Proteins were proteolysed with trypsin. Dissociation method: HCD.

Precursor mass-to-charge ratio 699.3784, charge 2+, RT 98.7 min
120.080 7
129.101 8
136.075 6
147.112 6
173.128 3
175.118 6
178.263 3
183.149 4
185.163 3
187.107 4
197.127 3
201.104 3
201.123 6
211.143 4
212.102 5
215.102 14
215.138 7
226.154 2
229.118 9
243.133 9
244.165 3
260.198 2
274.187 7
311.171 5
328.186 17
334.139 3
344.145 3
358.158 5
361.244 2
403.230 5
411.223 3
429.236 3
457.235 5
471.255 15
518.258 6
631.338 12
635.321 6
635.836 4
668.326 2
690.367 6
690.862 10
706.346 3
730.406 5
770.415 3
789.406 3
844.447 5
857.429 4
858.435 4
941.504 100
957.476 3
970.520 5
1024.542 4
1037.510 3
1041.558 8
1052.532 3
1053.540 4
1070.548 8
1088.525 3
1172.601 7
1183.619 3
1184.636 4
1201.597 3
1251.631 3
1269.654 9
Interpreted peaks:
- y1 +K, 147.112
- y2 +L, 260.198
- y3 +T, 361.244
- y6 +FFD, 770.415
- y7 +S, 857.429
- y8 +L, 970.520
- y9 +A, 1041.558
- y10 +M, 1172.601
- y11 +P, 1269.654
- y11 2+, 635.321
- b2 +KP, 226.154
- b9, 1037.510
- b11 +TL, 1251.631
- y1-H2O, 129.101
- y9-NH3, 1024.542
- parent-H2O 2+, 690.367
- parent-NH3 2+, 690.862
- imm(F), 120.080
Putative IDs:
  KPMALSFFDTLK [99%]
Molecular formula: C66H104N14O17S; Theoretical neutral mass: 1396.7425 Da